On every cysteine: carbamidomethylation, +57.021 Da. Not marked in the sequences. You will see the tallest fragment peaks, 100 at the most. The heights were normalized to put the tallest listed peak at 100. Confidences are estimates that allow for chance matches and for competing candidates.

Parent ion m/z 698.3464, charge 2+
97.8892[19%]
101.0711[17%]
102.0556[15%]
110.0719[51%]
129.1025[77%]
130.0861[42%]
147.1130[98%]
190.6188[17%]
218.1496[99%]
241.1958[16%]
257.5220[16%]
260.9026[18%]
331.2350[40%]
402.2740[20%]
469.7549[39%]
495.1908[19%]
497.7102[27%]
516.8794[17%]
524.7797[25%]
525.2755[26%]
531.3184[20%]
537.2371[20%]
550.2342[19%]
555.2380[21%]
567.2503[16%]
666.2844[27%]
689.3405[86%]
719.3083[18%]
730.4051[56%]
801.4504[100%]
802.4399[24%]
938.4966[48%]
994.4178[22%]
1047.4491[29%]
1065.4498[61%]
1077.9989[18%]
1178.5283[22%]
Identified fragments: 101.0711: immonium Q; 102.0556: a_1+; 110.0719: immonium H; 129.1025: y_1-H2O+; 130.0861: y_1-NH3+; 147.1130: y_1+; 218.1496: y_2+; 331.2350: y_3+; 402.2740: y_4+; 469.7549: y_9++; 497.7102: b_9++; 524.7797: y_10-H2O++; 525.2755: y_10-NH3++; 531.3184: y_5+; 666.2844: b_6+; 689.3405: p-H2O++; 719.3083: b_7-H2O+; 730.4051: y_7+; 801.4504: y_8+; 938.4966: y_9+; 994.4178: b_9+; 1047.4491: b_10-H2O+; 1065.4498: b_10+; 1178.5283: b_11+
Match: EAEQHAAQEALAK
ID confidence: 0.99
Modifications: none | Theoretical neutral mass: 1394.6790 Da | Share of listed intensity explained: 82% | Cleavages seen: 8 of 12 | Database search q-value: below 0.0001 | From protein: Ribonuclease 3 (rnc, A0ABM5LW77) | Position in protein: 229-241 | Order taken from the database: E1-Q4, A7-Q8

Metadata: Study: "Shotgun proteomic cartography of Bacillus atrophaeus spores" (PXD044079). Sample: Bacillus atrophaeus ATCC 9372. Experimental condition: strain: ATCC 9372; material: spores; extract: SDS-PAGE single band, trypsin digest. Protease for the digest: trypsin. Spectrometer: Q Exactive HF.